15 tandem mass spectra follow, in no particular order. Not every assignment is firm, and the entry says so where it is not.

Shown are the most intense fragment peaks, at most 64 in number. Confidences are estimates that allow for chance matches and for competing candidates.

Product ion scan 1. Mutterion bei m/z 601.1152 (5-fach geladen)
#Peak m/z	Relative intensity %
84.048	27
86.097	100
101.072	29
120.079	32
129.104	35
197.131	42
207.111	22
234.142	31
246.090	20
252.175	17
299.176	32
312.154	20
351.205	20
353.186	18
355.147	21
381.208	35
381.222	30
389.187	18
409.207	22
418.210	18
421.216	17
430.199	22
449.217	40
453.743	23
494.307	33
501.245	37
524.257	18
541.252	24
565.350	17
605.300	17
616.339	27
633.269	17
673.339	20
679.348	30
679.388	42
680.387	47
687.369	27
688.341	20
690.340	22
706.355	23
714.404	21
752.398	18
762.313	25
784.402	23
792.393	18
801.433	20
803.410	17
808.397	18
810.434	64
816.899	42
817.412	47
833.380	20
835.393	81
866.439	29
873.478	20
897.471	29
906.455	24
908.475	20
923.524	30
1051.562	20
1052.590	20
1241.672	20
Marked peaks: y3 (351.205), y7 (752.398), y9++ (453.743), b6 (616.339), b9 (873.478), y1-H2O (129.104), y8-NH3 (792.393), y12-H2O++ (605.300), b4-NH3++ (207.111), b13-H2O (1241.672), Imm-L/I (86.097), Imm-F (120.079)
Rank 1: KVDSSVLGSLSSVPLTGFSFSPGNSSLFGK [tentative, 60%]

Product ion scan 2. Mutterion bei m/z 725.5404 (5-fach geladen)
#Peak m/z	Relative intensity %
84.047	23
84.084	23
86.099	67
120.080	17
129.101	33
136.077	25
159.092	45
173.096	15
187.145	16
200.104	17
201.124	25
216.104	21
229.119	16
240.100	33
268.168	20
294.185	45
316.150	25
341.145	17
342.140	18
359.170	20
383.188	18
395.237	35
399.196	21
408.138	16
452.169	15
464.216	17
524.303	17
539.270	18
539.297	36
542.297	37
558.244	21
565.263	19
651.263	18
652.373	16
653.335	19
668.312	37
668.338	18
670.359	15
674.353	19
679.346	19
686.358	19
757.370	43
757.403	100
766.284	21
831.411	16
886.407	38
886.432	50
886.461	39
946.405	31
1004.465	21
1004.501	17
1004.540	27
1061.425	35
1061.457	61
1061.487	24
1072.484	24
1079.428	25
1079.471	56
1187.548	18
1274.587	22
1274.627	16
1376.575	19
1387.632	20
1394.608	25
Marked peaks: y2 (294.185), y3 (395.237), y4 (542.297), y5 (670.359), y6 (757.403), y7 (886.432), y9 (1187.548), y10 (1274.587), y11 (1387.632), b9 (1079.471), b12 (1394.608), y5-NH3 (653.335), b5-H2O (539.297), b6-H2O (668.312), b7-H2O (831.411), b8-H2O (946.405), b9-H2O (1061.457), b12-H2O (1376.575), a2 (173.096), int(SQFT) (464.216), Imm-L/I (86.099), Imm-F (120.080), Imm-Y (136.077), Imm-W (159.092)
Rank 1: EALKDEYDDLSDLTAAQQETLSDWESQFTFK [good, 90%]

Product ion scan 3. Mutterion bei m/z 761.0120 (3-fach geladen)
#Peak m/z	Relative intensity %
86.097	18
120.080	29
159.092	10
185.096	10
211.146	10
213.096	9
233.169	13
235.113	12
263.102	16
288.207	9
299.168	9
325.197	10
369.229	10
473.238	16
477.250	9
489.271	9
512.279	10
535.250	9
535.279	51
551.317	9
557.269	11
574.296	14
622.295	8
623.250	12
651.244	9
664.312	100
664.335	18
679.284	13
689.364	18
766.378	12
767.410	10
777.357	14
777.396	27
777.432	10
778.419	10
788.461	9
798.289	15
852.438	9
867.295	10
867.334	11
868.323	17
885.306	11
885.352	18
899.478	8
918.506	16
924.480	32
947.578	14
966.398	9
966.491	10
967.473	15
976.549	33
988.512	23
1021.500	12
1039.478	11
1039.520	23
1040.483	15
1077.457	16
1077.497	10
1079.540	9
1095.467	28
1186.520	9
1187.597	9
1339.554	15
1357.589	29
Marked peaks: y2 (288.207), y5 (664.312), y6 (777.396), y8 (1039.478), b7 (798.289), b8 (885.306), b10 (1095.467), b12++ (679.284), b6-H2O (651.244), b8-H2O (867.295), b10-H2O (1077.457), b12-H2O (1339.554), int(PLFD) (473.238), Imm-L/I (86.097), Imm-F (120.080)
Rank 1: ETEDGHESPLFDFIESC(cam)LR [good, 90%]

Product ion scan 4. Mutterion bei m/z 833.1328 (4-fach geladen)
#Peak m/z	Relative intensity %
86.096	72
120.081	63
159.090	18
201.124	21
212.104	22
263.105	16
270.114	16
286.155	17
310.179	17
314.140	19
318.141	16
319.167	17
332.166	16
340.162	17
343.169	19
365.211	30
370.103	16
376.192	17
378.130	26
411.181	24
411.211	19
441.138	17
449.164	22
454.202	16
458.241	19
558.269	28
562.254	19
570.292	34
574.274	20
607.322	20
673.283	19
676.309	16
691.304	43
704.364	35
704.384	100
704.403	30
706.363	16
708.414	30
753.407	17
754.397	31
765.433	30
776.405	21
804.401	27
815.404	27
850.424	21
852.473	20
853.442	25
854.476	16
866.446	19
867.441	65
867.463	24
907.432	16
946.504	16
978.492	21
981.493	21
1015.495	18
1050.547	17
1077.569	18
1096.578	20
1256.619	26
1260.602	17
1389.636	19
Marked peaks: y3 (365.211), y5 (607.322), y6 (704.364), y7 (867.441), y10 (1256.619), b6 (691.304), y7-NH3 (850.424), b4-H2O (411.181), b6-H2O (673.283), int(PNQ) (340.162), int(DFD) (378.130), int(PNQAF) (558.269), Imm-L/I (86.096), Imm-F (120.081)
Rank 1: EIADFDIFDDPESPFSTFNFQYPNQAFK [tentative, 60%]

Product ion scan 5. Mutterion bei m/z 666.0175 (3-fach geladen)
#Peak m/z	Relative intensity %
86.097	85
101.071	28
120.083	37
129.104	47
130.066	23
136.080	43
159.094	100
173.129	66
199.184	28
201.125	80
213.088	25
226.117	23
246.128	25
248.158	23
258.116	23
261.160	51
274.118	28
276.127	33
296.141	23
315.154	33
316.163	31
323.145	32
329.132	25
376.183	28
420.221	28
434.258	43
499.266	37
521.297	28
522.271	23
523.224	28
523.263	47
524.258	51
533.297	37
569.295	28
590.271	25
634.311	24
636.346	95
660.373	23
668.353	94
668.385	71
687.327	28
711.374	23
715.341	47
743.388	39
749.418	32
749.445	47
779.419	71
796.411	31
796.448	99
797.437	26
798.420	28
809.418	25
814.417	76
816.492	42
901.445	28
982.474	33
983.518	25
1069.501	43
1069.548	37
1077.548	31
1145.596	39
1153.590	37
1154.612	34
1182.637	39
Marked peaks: y2 (248.158), y4 (434.258), y5 (521.297), y6 (668.353), y7 (796.411), y9 (1069.548), y10 (1182.637), b4 (499.266), b6 (715.341), b7 (814.417), y1-H2O (129.104), Imm-L/I (86.097), Imm-Q (101.071), Imm-F (120.083), Imm-W (159.094)
Rank 1: WAQLSEVLSWQFSSVTK [firm, 99%]

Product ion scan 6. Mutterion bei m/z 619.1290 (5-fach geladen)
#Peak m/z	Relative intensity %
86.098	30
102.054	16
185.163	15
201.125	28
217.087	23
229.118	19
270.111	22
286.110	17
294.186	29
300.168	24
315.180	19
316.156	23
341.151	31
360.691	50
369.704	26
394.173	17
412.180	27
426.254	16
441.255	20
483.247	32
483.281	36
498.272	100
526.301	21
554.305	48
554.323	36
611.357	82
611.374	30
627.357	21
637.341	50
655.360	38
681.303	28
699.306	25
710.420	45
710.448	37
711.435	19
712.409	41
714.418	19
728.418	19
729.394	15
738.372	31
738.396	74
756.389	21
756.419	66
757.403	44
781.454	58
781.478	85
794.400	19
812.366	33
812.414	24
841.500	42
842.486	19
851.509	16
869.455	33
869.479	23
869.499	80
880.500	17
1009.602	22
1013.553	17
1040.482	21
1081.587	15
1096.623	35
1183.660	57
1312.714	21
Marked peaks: y2 (294.186), y3 (441.255), y4 (498.272), y5 (611.357), y6 (710.420), y7 (781.454), y10 (1096.623), b3 (315.180), b6 (554.305), b7 (655.360), b8 (756.389), b9 (869.479), b7-H2O (637.341), b8-H2O (738.396), b8-H2O++ (369.704), a7 (627.357), int(PDG) (270.111), int(PDGAA) (412.180), Imm-L/I (86.098), Imm-E (102.054)
Rank 1: RTGPAATTLPDGAAAESLVESSEVAVIGFFK [good, 90%]

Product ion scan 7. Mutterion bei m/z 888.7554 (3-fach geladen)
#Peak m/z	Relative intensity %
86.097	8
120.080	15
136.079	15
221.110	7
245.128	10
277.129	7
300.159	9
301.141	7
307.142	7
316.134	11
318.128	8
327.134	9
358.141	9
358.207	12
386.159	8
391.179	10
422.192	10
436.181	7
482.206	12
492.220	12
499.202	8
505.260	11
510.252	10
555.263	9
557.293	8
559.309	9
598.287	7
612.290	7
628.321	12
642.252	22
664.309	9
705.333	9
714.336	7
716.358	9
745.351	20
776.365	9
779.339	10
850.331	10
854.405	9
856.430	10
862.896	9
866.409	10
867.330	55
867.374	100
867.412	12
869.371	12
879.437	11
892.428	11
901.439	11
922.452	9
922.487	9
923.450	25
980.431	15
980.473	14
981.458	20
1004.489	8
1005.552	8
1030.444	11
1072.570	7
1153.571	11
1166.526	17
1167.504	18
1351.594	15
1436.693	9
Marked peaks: y4 (642.252), y6 (867.374), y7 (980.431), y9 (1166.526), y11 (1351.594), y14++ (862.896), b4 (436.181), y2-NH3 (318.128), y6-NH3 (850.331), y7-NH3++ (482.206), b7-NH3 (776.365), b8-H2O (922.452), a3 (307.142), int(GEL) (300.159), Imm-L/I (86.097), Imm-F (120.080)
Rank 1: YGNTPFLFPLYGQGELPQC(cam)FC(cam)R [good, 90%]

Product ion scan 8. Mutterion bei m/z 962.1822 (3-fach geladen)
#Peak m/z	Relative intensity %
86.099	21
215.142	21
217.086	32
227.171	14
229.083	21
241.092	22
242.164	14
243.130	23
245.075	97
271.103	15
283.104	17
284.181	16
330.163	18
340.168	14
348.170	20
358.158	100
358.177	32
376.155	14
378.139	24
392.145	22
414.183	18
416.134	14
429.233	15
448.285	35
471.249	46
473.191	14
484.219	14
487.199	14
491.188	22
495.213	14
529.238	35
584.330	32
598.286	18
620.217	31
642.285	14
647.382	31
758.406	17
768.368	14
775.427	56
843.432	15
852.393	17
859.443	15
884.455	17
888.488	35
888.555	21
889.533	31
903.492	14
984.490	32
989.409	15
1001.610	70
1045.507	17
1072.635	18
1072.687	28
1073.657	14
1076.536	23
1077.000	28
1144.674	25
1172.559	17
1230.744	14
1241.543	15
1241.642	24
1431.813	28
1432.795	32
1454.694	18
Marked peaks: y4 (448.285), y6 (647.382), y7 (775.427), y9 (1001.610), y10 (1072.635), b2 (245.075), b3 (358.158), b4 (471.249), b5 (584.330), y7-NH3 (758.406), a2 (217.086), a3 (330.163), int(ELVS) (429.233), Imm-L/I (86.099)
Rank 1: DELILEGNDIELVSNSAALIQQATTVK [good, 90%]

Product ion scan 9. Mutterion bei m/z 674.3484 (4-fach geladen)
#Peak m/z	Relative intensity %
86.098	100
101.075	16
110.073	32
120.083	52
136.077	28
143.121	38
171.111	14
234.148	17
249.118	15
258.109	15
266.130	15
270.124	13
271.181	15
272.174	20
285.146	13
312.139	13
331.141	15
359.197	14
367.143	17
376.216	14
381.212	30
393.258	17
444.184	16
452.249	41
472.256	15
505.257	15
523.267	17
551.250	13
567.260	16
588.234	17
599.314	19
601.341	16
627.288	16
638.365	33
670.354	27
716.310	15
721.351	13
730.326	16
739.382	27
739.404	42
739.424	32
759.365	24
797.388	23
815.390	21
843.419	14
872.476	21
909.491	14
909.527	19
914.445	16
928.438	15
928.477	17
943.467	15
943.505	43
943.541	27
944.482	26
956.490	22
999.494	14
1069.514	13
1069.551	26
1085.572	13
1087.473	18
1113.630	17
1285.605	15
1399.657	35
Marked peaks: y2 (234.148), y3 (381.212), y4 (452.249), y7 (739.404), y9 (909.491), y10 (1069.551), b11 (1285.605), b12 (1399.657), b8-H2O (928.477), Imm-L/I (86.098), Imm-H (110.073), Imm-F (120.083), Imm-Y (136.077)
Rank 1: ADQELLLYSHDNIIC(cam)GITSVAFSK [good, 90%]

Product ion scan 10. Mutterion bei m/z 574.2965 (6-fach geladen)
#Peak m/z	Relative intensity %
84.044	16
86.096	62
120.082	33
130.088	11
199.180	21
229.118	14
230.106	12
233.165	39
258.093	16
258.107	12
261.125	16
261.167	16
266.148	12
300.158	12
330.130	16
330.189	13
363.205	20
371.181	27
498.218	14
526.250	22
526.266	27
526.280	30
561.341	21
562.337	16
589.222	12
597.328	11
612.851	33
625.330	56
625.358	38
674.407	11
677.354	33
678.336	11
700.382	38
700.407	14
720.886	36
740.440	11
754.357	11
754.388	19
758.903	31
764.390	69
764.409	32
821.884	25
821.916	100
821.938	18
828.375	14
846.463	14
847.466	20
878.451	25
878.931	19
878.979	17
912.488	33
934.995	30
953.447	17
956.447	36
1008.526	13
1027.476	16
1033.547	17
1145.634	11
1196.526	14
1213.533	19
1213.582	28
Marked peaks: y6 (700.382), y12++ (677.354), y14++ (764.390), y15++ (821.884), y16++ (878.451), y17++ (934.995), y18++ (1008.526), b2 (261.125), b5 (526.266), b6 (625.330), b7 (754.388), b9 (956.447), b10 (1027.476), b12 (1213.533), y9-NH3++ (526.280), int(DAA) (258.107), int(AVE) (300.158), int(PPPA) (363.205), Imm-E-H2O (84.044), Imm-L/I (86.096), Imm-F (120.082)
Rank 1: YPPPAVESDAADIVFLIDSSEGVRPDGFAHIR [good, 90%]

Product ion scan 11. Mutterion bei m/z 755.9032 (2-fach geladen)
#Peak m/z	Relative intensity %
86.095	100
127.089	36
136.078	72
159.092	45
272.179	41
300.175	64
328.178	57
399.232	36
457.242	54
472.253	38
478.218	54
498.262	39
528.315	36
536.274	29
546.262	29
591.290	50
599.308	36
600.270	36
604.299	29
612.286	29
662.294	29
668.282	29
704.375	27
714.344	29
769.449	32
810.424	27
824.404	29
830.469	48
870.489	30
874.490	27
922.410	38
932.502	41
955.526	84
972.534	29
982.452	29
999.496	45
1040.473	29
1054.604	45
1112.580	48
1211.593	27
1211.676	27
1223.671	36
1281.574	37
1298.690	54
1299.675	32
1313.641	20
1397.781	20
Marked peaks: y4 (478.218), y5 (591.290), y8 (999.496), y9 (1112.580), b2 (300.175), b3 (399.232), y8-NH3 (982.452), a2 (272.179), Imm-L/I (86.095), Imm-W (159.092)
Rank 1: IWVIFNFLSEDK [good, 90%]

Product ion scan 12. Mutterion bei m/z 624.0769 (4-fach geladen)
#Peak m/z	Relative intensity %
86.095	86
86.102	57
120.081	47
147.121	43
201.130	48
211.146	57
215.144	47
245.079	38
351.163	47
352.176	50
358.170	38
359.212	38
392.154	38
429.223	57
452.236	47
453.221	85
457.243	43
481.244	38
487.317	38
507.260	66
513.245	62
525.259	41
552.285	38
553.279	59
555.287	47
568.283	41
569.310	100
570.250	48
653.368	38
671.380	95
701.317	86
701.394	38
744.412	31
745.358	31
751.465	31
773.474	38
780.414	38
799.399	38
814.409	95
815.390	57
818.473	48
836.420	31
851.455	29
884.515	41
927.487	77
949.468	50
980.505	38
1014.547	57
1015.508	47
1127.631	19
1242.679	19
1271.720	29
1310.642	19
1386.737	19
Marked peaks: y3 (457.243), y5 (701.317), y5++ (351.163), y6 (814.409), y7 (927.487), b6 (569.310), y4-H2O (568.283), b5-H2O (452.236), b5-NH3 (453.221), b6-NH3 (552.285), Imm-L/I (86.095), Imm-F (120.081)
Rank 1: QGLNGVPILSEEELSLLDEFYK [tentative, 60%]

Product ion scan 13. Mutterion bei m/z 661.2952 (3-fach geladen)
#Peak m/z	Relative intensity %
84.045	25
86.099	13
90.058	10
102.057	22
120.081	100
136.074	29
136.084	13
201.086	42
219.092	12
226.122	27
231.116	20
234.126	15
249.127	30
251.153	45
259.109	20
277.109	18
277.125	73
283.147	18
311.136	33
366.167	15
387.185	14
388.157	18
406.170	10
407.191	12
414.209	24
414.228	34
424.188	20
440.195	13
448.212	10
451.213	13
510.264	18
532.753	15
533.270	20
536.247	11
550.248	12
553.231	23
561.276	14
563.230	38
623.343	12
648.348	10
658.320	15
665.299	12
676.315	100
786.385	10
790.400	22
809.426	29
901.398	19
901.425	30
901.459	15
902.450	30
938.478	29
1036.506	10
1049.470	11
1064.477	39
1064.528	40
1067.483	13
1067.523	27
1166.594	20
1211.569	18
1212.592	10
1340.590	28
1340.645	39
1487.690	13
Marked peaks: y3 (366.167), b2 (251.153), b3 (414.209), b4 (561.276), b5 (676.315), b6++ (387.185), b7 (901.425), b7++ (451.213), b8 (1064.477), b8++ (532.753), b9 (1211.569), b10 (1340.590), b11 (1487.690), y2-H2O (201.086), int(FEF) (424.188), int(FEFE) (553.231), int(HYFD) (563.230), int(PQYFE) (665.299), Imm-E-H2O (84.045), Imm-L/I (86.099), Imm-F (120.081), Imm-Y (136.074)
Rank 1: IHYFDPQYFEFEFEA [firm, 99%]

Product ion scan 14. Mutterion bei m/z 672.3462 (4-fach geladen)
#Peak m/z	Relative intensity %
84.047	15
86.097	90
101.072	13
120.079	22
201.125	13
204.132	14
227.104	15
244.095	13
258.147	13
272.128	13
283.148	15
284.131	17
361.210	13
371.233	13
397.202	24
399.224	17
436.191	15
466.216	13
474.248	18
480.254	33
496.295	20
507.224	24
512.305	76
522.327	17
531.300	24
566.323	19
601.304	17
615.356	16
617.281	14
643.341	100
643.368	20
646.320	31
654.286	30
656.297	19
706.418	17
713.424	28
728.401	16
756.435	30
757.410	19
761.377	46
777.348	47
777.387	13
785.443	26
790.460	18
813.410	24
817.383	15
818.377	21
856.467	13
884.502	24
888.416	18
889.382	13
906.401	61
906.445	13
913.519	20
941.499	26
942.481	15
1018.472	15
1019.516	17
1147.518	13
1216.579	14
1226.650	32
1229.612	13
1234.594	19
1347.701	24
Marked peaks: y2 (204.132), y6 (646.320), y7 (777.348), y8 (906.401), y10 (1147.518), y11 (1234.594), b5 (643.341), b8 (941.499), b11 (1226.650), y3-NH3 (258.147), y8-NH3 (889.382), y11-H2O (1216.579), b2-NH3++ (120.079), int(GLIS) (371.233), int(IDGL) (399.224), Imm-L/I (86.097), Imm-Q (101.072)
Rank 1: RVQQMIGQIDGLISQLEMDQQAGK [good, 90%]

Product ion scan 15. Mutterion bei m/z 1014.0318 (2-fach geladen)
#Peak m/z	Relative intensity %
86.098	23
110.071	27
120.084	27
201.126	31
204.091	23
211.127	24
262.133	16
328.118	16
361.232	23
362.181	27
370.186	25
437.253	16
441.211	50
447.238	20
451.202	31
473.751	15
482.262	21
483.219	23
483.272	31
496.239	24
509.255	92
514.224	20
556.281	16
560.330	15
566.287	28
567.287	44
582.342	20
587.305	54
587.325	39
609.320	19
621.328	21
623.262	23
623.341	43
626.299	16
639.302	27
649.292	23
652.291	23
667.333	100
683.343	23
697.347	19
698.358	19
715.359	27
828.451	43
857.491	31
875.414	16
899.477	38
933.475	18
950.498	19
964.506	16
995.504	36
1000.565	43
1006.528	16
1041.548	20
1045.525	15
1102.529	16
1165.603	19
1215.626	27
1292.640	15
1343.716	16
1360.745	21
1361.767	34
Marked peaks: y3 (447.238), y4 (560.330), y7 (950.498), y11 (1360.745), y14++ (828.451), b4 (509.255), b5 (566.287), b6 (667.333), b9 (964.506), y7-NH3 (933.475), y10-H2O++ (623.341), y11-NH3 (1343.716), b9-H2O++ (473.751), Imm-L/I (86.098), Imm-H (110.071), Imm-F (120.084)
Rank 1: (pyro)-QLFHGTPVTIENFLNWK [good, 90%]

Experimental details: The origin of the sample is Homo sapiens. Proteolytic enzyme: trypsin. MS/MS acquired on TripleTOF 5600.